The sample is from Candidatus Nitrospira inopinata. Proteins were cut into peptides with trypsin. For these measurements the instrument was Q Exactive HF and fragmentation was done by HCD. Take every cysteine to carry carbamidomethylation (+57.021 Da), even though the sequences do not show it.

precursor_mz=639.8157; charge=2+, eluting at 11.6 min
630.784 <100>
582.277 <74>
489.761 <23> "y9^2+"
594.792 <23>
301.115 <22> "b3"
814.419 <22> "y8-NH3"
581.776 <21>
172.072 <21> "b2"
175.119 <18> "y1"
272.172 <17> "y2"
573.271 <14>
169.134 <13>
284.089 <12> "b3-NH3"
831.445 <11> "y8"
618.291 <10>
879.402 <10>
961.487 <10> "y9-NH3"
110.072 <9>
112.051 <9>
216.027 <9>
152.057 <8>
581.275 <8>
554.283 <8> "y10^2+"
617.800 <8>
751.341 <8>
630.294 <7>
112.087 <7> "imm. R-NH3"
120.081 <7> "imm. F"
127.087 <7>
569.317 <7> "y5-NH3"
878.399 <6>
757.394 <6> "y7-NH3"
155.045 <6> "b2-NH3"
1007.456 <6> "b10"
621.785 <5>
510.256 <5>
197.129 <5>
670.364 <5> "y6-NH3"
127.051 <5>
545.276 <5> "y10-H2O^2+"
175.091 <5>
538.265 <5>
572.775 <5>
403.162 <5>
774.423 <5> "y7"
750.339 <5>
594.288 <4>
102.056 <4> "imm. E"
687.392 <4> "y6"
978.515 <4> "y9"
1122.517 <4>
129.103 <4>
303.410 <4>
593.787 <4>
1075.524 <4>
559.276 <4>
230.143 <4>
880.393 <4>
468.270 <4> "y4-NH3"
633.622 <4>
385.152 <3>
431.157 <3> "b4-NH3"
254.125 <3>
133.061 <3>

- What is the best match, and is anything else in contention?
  {"GNEFGSTTGRPR": "confident"}

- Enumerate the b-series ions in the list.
  b2, b3 and b10.

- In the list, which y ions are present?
  y1, y2, y6, y7, y8, y9 and y10.